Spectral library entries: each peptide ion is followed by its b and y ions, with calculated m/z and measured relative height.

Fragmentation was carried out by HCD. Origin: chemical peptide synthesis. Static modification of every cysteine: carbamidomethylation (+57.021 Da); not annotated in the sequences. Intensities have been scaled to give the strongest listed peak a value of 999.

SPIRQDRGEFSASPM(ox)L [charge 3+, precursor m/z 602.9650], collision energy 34
132.102	104	y1
185.092	22	b2
279.137	62	y2
298.176	4	b3
376.190	180	y3
427.236	23	b7++
454.277	13	b4
455.746	4	b8++
463.222	11	y4
520.268	69	b9++
593.802	84	b10++
637.318	167	b11++
672.836	337	b12++
697.363	72	b6
716.352	999	b13++
764.879	57	b14++
838.396	78	b15++

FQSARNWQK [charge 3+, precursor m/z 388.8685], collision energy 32
147.113	999	y1
275.171	129	y2
276.134	226	b2
366.201	36	y5++
401.720	72	y6++
445.236	882	y7++
461.251	64	y3
509.265	216	y8++
575.294	78	y4
704.347	41	b6
731.395	74	y5
802.432	124	y6
889.464	181	y7

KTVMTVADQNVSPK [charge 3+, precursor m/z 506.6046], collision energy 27
147.113	90	y1
230.150	33	b2
244.166	427	y2
272.658	27	y5++
281.157	39	b5++
329.218	75	b3
330.691	64	b6++
331.198	670	y3
336.687	57	y6++
366.210	52	b7++
394.201	69	y7++
423.723	37	b8++
429.719	126	y8++
430.266	251	y4
460.259	177	b4
479.254	58	y9++
487.752	19	b9++
544.309	621	y5
544.774	136	b10++
561.307	894	b5
594.308	34	b11++
637.824	41	b12++
660.375	887	b6
672.367	398	y6
695.356	22	y13++
731.412	231	b7
787.394	847	y7
846.439	129	b8
858.432	999	y8
957.500	87	y9
974.498	80	b9
1058.548	20	y10
1088.541	80	b10

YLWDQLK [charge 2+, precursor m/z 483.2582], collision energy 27
147.113	19	y1
260.197	19	y2
277.155	163	b2
345.184	15	y5++
388.255	46	y3
401.727	25	y6++
463.234	5	b3
503.282	115	y4
578.261	3	b4
689.362	999	y5
706.320	2	b5
802.446	144	y6
819.404	2	b6

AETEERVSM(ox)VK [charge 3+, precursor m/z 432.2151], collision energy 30
147.113	178	y1
201.087	198	b2
246.181	49	y2
302.135	5	b3
368.213	22	y6++
393.217	7	y3
408.198	22	b7++
432.734	210	y7++
480.249	50	y4
497.255	135	y8++
547.779	999	y9++
612.300	263	y10++
735.418	7	y6
864.461	17	y7

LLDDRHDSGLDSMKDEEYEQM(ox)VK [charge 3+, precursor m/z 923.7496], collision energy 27
147.113	214	y1
619.294	377	b11++
650.318	193	y5
657.798	184	y10++
662.810	370	b12++
766.834	365	y12++
792.378	753	b14++
813.381	413	y6
849.891	553	b15++
865.416	423	b7
914.413	999	b16++
942.424	219	y7
952.916	332	y16++
978.934	382	b17++
1071.466	327	y8
1122.554	276	b10
1124.987	510	b19++
1186.493	681	y9
1189.016	165	b20++
1237.581	370	b11
1262.534	256	b21++
1455.653	263	b13

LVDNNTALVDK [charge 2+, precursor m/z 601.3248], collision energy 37
147.113	347	y1
213.160	595	b2
262.140	999	y2
328.187	182	b3
361.208	677	y3
442.230	26	b4
474.292	672	y4
544.783	5	y10++
545.329	460	y5
556.273	17	b5
646.377	297	y6
657.320	6	b6
728.357	72	b7
760.420	168	y7
874.463	188	y8
989.490	627	y9
1088.558	94	y10

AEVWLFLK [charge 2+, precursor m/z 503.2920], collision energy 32
147.113	162	y1
201.087	999	b2
260.197	199	y2
353.718	24	y5++
403.252	36	y6++
407.265	386	y3
486.235	22	b4
520.349	401	y4
599.319	10	b5
706.429	727	y5
746.387	10	b6
805.497	666	y6
859.471	4	b7
934.540	66	y7

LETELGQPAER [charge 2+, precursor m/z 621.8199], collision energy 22
175.119	59	y1
243.134	536	b2
304.162	30	y2
344.182	231	b3
375.199	14	y3
385.711	26	y7++
450.233	10	y8++
472.251	807	y4
473.224	258	b4
500.757	467	y9++
565.278	49	y10++
586.308	259	b5
600.310	174	y5
643.330	57	b6
657.331	999	y6
770.416	351	y7
771.388	240	b7
868.441	3	b8
899.458	129	y8
939.478	10	b9
1000.506	377	y9
1068.521	16	b10
1129.548	16	y10

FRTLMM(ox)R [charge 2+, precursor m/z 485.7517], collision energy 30
175.119	999	y1
304.177	118	b2
405.224	68	b3
412.217	514	y6++
518.309	85	b4
566.279	92	y4
649.349	73	b5
667.327	453	y5
796.384	73	b6
823.428	548	y6